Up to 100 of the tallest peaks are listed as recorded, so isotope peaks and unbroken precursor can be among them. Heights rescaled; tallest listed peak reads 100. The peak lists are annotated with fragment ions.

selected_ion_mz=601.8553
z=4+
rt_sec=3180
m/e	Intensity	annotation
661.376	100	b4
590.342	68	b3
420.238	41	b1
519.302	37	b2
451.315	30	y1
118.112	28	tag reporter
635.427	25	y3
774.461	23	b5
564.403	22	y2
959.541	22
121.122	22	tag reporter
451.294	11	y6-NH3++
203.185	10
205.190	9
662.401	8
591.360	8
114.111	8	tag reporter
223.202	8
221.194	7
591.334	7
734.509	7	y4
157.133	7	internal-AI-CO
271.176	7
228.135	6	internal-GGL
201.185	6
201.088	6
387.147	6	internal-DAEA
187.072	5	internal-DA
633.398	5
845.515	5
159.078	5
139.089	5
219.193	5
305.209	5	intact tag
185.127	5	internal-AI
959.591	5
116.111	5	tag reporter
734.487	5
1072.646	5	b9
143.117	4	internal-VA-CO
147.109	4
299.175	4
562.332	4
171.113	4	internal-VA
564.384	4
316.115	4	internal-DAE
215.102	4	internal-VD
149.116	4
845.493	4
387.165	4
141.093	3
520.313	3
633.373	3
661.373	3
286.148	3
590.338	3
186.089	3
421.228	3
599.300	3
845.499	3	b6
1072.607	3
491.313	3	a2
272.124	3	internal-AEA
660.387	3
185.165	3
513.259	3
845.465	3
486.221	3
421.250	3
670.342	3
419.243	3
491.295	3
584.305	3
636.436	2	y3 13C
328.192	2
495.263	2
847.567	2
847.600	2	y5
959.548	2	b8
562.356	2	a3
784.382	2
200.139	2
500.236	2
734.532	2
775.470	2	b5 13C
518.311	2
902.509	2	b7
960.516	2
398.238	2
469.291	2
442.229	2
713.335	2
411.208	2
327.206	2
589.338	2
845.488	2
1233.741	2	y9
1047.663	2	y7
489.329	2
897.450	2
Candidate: (+304.21)-DVAAIAGGLVDAEALVALK(+304.21) [almost certain]
Formula: C94[13C]14H186N26[15N]2O32 | Calculated monoisotopic mass: 2403.4198 Da | Error: -11.5 ppm | Share of listed intensity explained: 66% | Protein match: NADH-ubiquinone oxidoreductase 75 kDa subunit, mitochondrial (NDUFS1, A0ABI7ZB33) | Residues: 301-319 | Order not fixed by the main ion series: D11-A12, E13-A14

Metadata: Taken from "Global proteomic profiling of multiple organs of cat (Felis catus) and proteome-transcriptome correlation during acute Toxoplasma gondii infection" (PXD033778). In terms of species, the sample is from Felis catus. Recorded for this sample: time: 7 days post-infection. Cleaved with trypsin. Measured on TripleTOF 5600.